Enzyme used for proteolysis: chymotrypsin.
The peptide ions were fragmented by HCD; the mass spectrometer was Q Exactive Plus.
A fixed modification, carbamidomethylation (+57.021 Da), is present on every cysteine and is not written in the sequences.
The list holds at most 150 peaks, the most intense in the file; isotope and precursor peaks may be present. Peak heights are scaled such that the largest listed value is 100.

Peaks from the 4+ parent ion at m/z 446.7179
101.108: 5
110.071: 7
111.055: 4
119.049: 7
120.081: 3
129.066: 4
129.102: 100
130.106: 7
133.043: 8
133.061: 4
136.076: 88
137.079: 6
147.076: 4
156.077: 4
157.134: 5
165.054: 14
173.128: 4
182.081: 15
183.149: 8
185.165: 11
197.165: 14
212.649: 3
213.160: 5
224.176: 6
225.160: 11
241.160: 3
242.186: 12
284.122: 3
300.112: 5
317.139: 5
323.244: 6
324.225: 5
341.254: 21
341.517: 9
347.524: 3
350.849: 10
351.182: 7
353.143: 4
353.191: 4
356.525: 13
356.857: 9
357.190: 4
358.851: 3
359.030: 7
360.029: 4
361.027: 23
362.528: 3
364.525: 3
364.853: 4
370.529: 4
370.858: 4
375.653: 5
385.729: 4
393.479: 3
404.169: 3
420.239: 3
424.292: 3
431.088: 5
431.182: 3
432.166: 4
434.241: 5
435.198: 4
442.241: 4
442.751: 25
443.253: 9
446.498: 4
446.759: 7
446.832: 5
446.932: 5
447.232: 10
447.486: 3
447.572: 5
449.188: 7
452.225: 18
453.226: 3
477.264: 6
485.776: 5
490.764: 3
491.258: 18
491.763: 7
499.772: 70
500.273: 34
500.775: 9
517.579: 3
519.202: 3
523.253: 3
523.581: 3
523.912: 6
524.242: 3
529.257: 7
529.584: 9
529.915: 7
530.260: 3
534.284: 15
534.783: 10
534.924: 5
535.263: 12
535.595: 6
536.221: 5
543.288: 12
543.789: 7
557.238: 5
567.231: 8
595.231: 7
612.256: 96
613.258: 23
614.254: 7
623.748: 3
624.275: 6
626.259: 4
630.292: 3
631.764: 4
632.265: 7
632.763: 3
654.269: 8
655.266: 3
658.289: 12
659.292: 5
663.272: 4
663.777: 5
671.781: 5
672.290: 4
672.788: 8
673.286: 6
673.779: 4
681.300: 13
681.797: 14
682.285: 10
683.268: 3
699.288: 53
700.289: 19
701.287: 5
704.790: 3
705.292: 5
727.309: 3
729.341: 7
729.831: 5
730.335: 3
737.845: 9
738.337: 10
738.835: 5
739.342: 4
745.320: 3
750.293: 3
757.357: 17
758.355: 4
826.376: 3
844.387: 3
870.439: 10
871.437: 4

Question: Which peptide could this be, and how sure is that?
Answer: KLVTGDRNNSSCRNY, 0.99

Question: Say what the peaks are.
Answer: 612.256 = y4, 136.076 = imm. Y, 499.772 = b9^2+, 699.288 = y5, 500.273 = b9^2+ 13C, 442.751 = b8^2+, 613.258 = y4 13C, 341.254 = b3, 700.289 = y5 13C, 452.225 = y3, 491.258 = b9-NH3^2+, 182.081 = y1, 534.284 = b10-H2O^2+, 543.288 = b10^2+, 242.186 = b2, 185.165 = int. LV-CO, 225.160 = b2-NH3, 534.783 = b10-H2O^2+ 13C, 443.253 = b8^2+ 13C, 500.775 = b9^2+ 13C2, 133.043 = imm. C(cam), 543.789 = b10^2+ 13C, 595.231 = y4-NH3, 491.763 = b9-NH3^2+ 13C, 137.079 = imm. Y 13C, 224.176 = b2-H2O, 323.244 = b3-H2O, 671.781 = y11^2+, 213.160 = int. LV, 324.225 = b3-NH3, 663.777 = y11-NH3^2+ 13C, 434.241 = b8-NH3^2+, 317.139 = int. CR, 701.287 = y5 13C2, 101.108 = a1, 663.272 = y11-NH3^2+, 385.729 = b7^2+, 435.198 = y3-NH3, 424.292 = b4-H2O, 362.528 = b10^3+, 490.764 = b9-H2O^2+, 212.649 = b4-H2O^2+, 404.169 = int. SCR, 453.226 = y3 13C, 431.182 = int. CRN, 241.160 = b5-H2O^2+

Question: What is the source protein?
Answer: Gap junction alpha-1 protein (GJA1, P17302), residues 287 to 301.